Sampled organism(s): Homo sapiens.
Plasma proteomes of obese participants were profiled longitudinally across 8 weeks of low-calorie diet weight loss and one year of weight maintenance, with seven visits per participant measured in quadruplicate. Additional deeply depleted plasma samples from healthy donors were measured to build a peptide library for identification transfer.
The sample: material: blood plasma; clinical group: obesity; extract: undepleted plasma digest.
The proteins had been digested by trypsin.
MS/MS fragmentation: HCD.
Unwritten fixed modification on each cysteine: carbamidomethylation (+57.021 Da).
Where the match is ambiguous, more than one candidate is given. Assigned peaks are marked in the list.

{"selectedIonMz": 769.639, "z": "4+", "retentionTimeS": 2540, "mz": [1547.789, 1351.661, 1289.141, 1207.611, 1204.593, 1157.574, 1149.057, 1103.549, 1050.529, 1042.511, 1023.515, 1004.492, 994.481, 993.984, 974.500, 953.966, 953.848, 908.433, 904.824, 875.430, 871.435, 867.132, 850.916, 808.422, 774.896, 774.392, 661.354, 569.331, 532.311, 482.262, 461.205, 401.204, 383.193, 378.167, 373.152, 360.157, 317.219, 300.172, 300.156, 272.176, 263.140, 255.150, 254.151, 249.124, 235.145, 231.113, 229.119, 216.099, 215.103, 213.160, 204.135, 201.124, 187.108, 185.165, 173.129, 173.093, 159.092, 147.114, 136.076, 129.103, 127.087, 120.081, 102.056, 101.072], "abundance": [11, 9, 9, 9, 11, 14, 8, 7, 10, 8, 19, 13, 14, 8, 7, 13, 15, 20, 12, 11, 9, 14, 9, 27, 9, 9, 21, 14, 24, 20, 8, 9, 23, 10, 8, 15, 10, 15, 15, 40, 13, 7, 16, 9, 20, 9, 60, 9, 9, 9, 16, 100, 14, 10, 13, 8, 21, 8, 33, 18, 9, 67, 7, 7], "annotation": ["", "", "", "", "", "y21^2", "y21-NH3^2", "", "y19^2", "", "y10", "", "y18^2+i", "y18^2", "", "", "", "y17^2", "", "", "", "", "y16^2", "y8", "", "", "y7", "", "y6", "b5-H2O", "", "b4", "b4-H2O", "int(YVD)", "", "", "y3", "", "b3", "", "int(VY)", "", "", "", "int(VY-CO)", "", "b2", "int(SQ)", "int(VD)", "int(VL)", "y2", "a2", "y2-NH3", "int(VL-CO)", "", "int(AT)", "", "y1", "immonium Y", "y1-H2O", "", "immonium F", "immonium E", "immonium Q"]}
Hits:
* DLATVYVDVLK[Carbamyl]DSGRDYVSQFEGSALGK, 0.99
Modified residues: carbamylation on K11
Formula: C135H211N35O47
Theoretical neutral mass: 3074.5197 Da
Species: Homo sapiens
Observed mass: 3074.527 Da
Order not fixed by the main ion series: D1-L2, V5-V7, D8-V9, S13-V18, S19-Q20, G23-A25